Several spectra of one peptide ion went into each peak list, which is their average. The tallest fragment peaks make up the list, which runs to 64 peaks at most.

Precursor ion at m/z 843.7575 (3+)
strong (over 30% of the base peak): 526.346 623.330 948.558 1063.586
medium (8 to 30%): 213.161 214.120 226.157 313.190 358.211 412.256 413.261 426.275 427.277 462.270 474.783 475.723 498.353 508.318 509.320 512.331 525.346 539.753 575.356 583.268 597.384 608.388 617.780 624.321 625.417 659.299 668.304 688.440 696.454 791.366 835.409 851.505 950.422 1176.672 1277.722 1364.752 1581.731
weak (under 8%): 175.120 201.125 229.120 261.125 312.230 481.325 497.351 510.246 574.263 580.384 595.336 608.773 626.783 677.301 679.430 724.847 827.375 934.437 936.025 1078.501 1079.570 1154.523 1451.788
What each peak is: y1 +R at 175.120, y4 +TSV at 462.270, y5 +I at 575.356, y6 +L at 688.440, y7 +Y at 851.505, y8 +P at 948.558, y8(2+) at 474.783, y9 +D at 1063.586, y10 +I at 1176.672, y11 +T at 1277.722, y12 +S at 1364.752, y13 +S at 1451.788, b4 at 510.246, b5 +L at 623.330, b7 +PD at 835.409, b8(2+) +D at 475.723, b9 +Q at 1078.501, b9(2+) at 539.753, b10(2+) +S at 583.268, b11(2+) +S at 626.783, b14 +TID at 1581.731, b14(2+) at 791.366, b10-18(2+) at 574.263, b11-18(2+) at 617.780, b12-18(2+) at 668.304, b13-18(2+) at 724.847, a5 at 595.336, ID-28 internal at 201.125, ID internal at 229.120, PY internal at 261.125
Candidate: SERHLPDDQSSTIDPYLITSVR
ID confidence: confident, 99%
Modifications: none; Share of listed intensity explained: 51%; Bond coverage: 15 of 21; Order taken from the database: S1-H4, P6-D7, T19-V21

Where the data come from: Taxonomy: Escherichia coli. Fragmentation used: HCD.